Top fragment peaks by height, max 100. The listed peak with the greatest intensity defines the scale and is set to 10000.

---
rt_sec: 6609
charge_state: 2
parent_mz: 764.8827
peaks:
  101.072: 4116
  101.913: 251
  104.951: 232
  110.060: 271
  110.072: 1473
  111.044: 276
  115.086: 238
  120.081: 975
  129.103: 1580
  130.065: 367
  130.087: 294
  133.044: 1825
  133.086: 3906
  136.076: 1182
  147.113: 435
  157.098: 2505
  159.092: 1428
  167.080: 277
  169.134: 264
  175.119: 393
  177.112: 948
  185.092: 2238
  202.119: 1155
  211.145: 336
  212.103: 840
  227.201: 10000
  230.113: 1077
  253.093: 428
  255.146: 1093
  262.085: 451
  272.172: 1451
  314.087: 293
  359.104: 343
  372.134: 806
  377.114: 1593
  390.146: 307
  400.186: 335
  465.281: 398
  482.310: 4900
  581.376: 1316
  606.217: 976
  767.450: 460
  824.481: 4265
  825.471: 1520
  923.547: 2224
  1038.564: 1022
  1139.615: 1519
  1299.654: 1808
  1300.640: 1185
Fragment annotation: 175.119 y1 +R, 272.172 y2 +P, 482.310 y4 +PL, 581.376 y5 +V, 767.450 y6 +W, 824.481 y7 +G, 923.547 y8 +V, 1038.564 y9 +D, 1139.615 y10 +T, 1299.654 y11 +C[Carbamidomethyl], 230.113 b2 +[Carbamidomethyl]-AT, 390.146 b3 +C[Carbamidomethyl], 606.217 b5 +TD, 255.146 y2-NH3, 465.281 y4-NH3, 212.103 b2-H2O, 372.134 b3-H2O, 101.072 a1, 202.119 a2, 129.103 internal VG-CO, 157.098 internal VG, 211.145 internal PL, 262.085 internal TC[Carbamidomethyl], 359.104 internal C[Carbamidomethyl]TD-H2O, 377.114 internal C[Carbamidomethyl]TD, 133.044 imm(C(cam)), 159.092 imm(W)
Candidate: [Carbamidomethyl]-ATC[Carbamidomethyl]TDVGWVPLPR
P(correct): 0.70
Also possible: none of these, probability 0.30

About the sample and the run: Organism(s): Canis lupus familiaris. Sample details: material: serum; extract: SCX elution 100 mM NH4HCO3. Enzymatic digestion was performed using trypsin. Spectra from Q Exactive.